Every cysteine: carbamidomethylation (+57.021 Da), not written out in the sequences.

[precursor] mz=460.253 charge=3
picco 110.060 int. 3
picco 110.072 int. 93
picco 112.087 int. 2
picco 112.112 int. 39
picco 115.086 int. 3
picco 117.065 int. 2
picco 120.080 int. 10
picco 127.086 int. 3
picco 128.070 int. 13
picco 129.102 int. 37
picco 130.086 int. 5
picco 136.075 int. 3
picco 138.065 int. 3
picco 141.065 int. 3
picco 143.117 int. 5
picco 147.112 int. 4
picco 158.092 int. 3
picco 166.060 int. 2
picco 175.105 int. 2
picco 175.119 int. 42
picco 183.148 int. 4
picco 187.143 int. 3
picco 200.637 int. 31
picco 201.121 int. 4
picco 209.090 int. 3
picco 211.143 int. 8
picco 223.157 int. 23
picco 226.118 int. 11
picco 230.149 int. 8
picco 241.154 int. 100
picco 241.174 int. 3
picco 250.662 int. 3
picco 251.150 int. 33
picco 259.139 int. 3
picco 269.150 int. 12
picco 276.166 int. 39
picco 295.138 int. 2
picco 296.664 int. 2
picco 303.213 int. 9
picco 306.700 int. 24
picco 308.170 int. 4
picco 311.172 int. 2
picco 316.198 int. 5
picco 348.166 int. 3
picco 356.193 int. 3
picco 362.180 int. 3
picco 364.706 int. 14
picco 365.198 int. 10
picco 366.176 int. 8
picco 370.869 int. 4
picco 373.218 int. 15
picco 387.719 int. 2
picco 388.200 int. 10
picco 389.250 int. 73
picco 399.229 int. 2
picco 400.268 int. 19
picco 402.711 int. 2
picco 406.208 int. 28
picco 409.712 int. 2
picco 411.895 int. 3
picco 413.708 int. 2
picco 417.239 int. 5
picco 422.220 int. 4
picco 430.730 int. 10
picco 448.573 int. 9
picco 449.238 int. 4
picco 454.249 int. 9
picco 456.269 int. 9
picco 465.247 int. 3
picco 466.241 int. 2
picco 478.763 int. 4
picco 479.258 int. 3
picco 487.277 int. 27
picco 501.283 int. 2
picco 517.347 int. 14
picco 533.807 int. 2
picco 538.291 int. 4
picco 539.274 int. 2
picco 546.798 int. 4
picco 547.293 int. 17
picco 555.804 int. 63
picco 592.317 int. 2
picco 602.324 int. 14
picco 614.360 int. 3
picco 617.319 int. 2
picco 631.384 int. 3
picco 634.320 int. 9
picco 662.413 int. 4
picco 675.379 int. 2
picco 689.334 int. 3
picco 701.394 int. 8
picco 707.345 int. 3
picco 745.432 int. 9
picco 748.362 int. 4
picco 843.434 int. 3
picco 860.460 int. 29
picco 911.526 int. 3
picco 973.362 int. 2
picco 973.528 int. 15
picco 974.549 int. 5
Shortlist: {"[+26.0157]-ELHLDNNKLTR": "fairly high"}
Calculated monoisotopic mass: 1377.7365 Da; Share of listed intensity explained: 65%; Bonds covered: 9 of 10; Organism: Homo sapiens; Neutral mass: 1377.737 Da; Residues the ladder does not order: E1-L2
Explained peaks: 241.154 [a2], 110.072 [immonium H], 389.250 [y3], 555.804 [y9^2], 175.119 [y1], 276.166 [y2], 251.150 [LH internal], 860.460 [y7], 406.208 [b3], 487.277 [y8^2], 223.157 [LH-CO internal], 547.293 [y9-NH3^2], 373.218 [y6^2], 517.347 [y4], 364.706 [y6-NH3^2], 128.070 [a1], 269.150 [b2], 430.730 [y7^2], 388.200 [b3-H2O], 454.249 [prec-H2O^3], 745.432 [y6], 634.320 [b5], 366.176 [b6-NH3^2], 316.198 [y5^2], 370.869 [y9^3], 422.220 [y7-NH3^2], 478.763 [y8-NH3^2], 546.798 [y9-H2O^2], 748.362 [b6], 479.258 [LHLD internal], 631.384 [y5], 843.434 [y7-NH3], 614.360 [y5-NH3], 158.092 [y1-NH3], 259.139 [y2-NH3], 250.662 [y4-NH3^2], 112.087 [immonium R-NH3], 501.283 [b4-H2O]

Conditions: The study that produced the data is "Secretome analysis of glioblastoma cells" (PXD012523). The sample under study is from Homo sapiens. Conditioned medium filtered and concentrated (10 kDa), ethanol-precipitated, trypsin in-solution digest, SPE desalting; 1 µg peptide on nano-RSLC C18 50 cm, 180 min gradient, Q Exactive Plus, DDA top15 HCD. Experimental condition: strain: LN308 glioblastoma cell line; material: conditioned medium (secretome); medium: serum-free DMEM; extract: ethanol-precipitated proteins, tryptic digest. The proteins underwent trypsin digestion. Fragmentation was done with HCD.